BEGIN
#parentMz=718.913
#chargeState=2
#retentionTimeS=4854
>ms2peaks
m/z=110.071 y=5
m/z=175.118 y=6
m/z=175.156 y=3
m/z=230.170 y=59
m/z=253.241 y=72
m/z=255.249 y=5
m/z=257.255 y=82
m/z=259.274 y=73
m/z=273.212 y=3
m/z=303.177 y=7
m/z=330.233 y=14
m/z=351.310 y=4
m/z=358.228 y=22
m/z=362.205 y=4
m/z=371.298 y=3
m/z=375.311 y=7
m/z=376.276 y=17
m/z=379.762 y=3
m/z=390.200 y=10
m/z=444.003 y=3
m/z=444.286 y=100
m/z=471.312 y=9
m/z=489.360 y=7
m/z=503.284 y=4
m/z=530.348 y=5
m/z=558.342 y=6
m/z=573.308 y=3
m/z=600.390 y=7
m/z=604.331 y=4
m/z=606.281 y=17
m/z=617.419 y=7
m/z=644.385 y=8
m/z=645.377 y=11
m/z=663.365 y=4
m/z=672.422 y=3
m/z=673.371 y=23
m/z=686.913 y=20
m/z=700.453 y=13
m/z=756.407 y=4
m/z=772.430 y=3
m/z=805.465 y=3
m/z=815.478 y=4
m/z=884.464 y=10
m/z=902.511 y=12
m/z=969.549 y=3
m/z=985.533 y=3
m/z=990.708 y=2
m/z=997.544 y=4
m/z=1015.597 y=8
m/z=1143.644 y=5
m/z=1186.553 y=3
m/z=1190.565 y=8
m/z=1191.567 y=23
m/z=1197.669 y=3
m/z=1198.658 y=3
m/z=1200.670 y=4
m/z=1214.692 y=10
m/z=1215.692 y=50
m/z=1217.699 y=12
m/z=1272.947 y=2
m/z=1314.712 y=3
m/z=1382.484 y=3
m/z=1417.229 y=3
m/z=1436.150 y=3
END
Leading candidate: [TMT6plex]-QLSDM[Oxidation]QIK[TMT6plex]
Estimated confidence: 90%
PTMs: a TMT 6/10/11-plex tag on the N-terminus, oxidation on M5 and a TMT 6/10/11-plex tag on K8
Elemental formula: C56[13C]8H111N13[15N]2O19S
Calculated mass: 1435.8110 Da
Matched intensity: 31%
Protein: Myosin heavy chain (MGAL_10B062845, A0A8B6EPW8)
Position in protein: 890-897
Observed mass: 1435.811 Da
Fragment ions: tag ion (230.170) | a1 (330.233) | b1 (358.228) | y1 (376.276) | b2 (471.312) | y2 (489.360) | a3 (530.348) | b3 (558.342) | y3-NH3 (600.390) | y3 (617.419) | a4 (645.377) | b4 (673.371) | precursor-CH4SO^2 (686.913) | y4-CH4SO (700.453) | b5-CH4SO (756.407) | y5-CH4SO (815.478) | b6-CH4SO (884.464) | y6-CH4SO (902.511) | b7-CH4SO (997.544) | y7-CH4SO (1015.597)

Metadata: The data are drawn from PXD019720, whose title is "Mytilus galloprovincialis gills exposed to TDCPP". In terms of species, the sample is from Mytilus galloprovincialis. The sample: run type: fraction series; material: gills; mixed conditions: control, solvent control (acetone) and TDCPP 10 µg/L at 7 and 28 days; extract: high pH reversed-phase peptide fraction; fraction: fraction 5. The proteins underwent trypsin digestion. The experiment used LTQ Orbitrap Elite as its mass spectrometer.